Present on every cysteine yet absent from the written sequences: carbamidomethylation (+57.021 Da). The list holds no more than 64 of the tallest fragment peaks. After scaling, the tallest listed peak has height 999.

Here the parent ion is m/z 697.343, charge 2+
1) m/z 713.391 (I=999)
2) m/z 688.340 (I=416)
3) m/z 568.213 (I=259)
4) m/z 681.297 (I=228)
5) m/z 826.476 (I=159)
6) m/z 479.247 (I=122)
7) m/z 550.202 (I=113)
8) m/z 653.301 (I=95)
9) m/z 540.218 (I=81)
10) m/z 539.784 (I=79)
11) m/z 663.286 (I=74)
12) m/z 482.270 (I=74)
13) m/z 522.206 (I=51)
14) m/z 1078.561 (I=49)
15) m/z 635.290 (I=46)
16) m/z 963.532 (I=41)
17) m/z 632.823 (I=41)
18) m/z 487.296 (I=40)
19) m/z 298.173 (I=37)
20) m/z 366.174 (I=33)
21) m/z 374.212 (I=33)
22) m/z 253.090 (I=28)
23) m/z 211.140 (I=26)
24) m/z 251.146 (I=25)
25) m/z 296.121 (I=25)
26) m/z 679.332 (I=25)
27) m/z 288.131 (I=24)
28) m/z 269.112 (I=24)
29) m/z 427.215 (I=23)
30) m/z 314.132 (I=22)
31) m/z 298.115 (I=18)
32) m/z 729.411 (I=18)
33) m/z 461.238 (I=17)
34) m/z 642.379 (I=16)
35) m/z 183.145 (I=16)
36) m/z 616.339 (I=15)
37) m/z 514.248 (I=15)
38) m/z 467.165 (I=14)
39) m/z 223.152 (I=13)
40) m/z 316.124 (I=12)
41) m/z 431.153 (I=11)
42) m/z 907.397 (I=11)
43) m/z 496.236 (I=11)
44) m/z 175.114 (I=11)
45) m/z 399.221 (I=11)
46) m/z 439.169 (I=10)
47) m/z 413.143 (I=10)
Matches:
1. EWDHIPEIAQR	99%
Calculated monoisotopic mass: 1392.6786 Da | Explained intensity: 84% | Cleavages seen: 8 of 10 | Protein's organism: Pseudomonas phage | Observed mass: 1392.671 Da | Order taken from the database: A9-R11
Interpreted peaks:
1) m/z 713.391 (I=999) y6
2) m/z 688.340 (I=416) precursor-H2O++
3) m/z 568.213 (I=259) b4
4) m/z 681.297 (I=228) b5
5) m/z 826.476 (I=159) y7
6) m/z 479.247 (I=122) n/a
7) m/z 550.202 (I=113) b4-H2O
8) m/z 653.301 (I=95) a5
9) m/z 540.218 (I=81) a4
10) m/z 539.784 (I=79) y9++
11) m/z 663.286 (I=74) b5-H2O
12) m/z 482.270 (I=74) y8++
13) m/z 522.206 (I=51) n/a
14) m/z 1078.561 (I=49) y9
15) m/z 635.290 (I=46) n/a
16) m/z 963.532 (I=41) y8
17) m/z 632.823 (I=41) y10++
18) m/z 487.296 (I=40) y4
19) m/z 298.173 (I=37) n/a
20) m/z 366.174 (I=33) int(DHI)
21) m/z 374.212 (I=33) y3
22) m/z 253.090 (I=28) int(DH)
23) m/z 211.140 (I=26) n/a
24) m/z 251.146 (I=25) n/a
25) m/z 296.121 (I=25) n/a
26) m/z 679.332 (I=25) n/a
27) m/z 288.131 (I=24) a2
28) m/z 269.112 (I=24) n/a
29) m/z 427.215 (I=23) n/a
30) m/z 314.132 (I=22) n/a
31) m/z 298.115 (I=18) b2-H2O
32) m/z 729.411 (I=18) n/a
33) m/z 461.238 (I=17) n/a
34) m/z 642.379 (I=16) n/a
35) m/z 183.145 (I=16) n/a
36) m/z 616.339 (I=15) y5
37) m/z 514.248 (I=15) n/a
38) m/z 467.165 (I=14) n/a
39) m/z 223.152 (I=13) n/a
40) m/z 316.124 (I=12) n/a
41) m/z 431.153 (I=11) b3
42) m/z 907.397 (I=11) b7
43) m/z 496.236 (I=11) n/a
44) m/z 175.114 (I=11) n/a
45) m/z 399.221 (I=11) n/a
46) m/z 439.169 (I=10) int(WDH)
47) m/z 413.143 (I=10) b3-H2O

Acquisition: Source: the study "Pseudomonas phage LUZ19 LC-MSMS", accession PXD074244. The sample is from Pseudomonas phage LUZ19. SDT buffer lysis (SDS, DTT, 95°C), FASP trypsin digestion; nanoLC on Acclaim PepMap C18 (100 min gradient) with Impact II QTOF, CaptiveSpray nanoBooster, data-dependent CID MS/MS. Proteins were cut into peptides with trypsin. Spectrometer: impact II.